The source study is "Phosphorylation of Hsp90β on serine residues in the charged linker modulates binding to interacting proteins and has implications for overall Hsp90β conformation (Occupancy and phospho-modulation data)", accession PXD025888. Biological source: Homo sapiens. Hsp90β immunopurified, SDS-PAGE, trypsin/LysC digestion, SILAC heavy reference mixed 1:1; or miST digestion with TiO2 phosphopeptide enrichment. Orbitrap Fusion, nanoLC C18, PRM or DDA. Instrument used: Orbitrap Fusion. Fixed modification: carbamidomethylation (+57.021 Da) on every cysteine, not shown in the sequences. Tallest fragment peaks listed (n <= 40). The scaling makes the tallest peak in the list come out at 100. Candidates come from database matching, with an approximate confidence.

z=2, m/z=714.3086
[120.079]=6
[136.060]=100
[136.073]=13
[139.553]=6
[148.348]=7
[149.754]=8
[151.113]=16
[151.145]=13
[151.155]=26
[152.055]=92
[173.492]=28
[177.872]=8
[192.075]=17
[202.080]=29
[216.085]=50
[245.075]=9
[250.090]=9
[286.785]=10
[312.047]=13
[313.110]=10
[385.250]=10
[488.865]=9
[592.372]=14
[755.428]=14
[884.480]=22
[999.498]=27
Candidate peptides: no peptide assigned
Neutral mass: 1426.603 Da